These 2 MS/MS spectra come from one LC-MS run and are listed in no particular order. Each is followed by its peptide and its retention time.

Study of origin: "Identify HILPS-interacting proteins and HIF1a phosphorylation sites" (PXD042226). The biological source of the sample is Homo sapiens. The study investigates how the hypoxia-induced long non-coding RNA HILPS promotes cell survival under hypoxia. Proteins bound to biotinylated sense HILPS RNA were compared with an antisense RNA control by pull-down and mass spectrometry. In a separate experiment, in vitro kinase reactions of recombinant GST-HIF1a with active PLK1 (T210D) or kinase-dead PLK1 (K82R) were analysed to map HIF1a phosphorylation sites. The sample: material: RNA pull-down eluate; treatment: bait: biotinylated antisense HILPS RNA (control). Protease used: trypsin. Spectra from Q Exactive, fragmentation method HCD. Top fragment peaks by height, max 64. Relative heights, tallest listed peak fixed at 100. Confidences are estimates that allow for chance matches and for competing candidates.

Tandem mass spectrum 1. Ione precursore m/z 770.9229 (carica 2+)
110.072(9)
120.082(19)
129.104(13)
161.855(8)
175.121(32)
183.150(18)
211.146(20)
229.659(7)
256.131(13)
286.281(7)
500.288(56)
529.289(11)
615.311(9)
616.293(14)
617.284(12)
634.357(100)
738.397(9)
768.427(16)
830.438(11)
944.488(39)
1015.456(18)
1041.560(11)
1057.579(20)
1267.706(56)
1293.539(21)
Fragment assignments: 175.121 y1 +R; 500.288 y4 +PID; 615.311 y5 +D; 830.438 y7 +SK; 944.488 y8 +N; 1057.579 y9 +L; 529.289 y9(2+); 1267.706 y11 +PL; 634.357 y11(2+); 1041.560 b10; 256.131 b3-H2O; 183.150 PL-CO internal; 211.146 PL internal
Candidate peptides:
* SSVPLLNSKDPIDR | 0.99
Eluted at 74.9 min

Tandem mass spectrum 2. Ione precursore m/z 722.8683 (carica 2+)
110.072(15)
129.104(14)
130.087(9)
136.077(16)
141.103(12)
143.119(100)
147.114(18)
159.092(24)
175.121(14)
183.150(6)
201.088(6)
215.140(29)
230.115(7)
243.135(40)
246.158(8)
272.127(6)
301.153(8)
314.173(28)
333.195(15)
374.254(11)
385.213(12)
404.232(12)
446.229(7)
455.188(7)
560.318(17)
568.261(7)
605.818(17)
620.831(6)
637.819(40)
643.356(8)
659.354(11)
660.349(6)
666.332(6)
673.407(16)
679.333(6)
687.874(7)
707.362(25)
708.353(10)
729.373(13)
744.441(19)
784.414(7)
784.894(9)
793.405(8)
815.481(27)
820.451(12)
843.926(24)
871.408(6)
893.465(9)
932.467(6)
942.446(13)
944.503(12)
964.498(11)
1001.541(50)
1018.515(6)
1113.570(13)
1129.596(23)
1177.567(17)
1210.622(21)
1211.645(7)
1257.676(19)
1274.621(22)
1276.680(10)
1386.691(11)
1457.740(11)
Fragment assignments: 147.114 y1 +K; 333.195 y2 +W; 404.232 y3 +A; 707.362 y6 +GM(ox)V; 820.451 y7 +I; 1177.567 y11; 1274.621 y12 +P; 637.819 y12(2+); 942.446 b9; 129.104 y1-H2O; 130.087 y1-NH3; 932.467 y8-NH3; 1113.570 y11-CH4SO; 605.818 y12-CH4SO(2+); 143.119 a1; 455.188 PGGNE internal; 159.092 imm W
Candidate peptides:
* (cam)-LPGGNEIGM(ox)VAWK | 0.90
Eluted at 81.2 min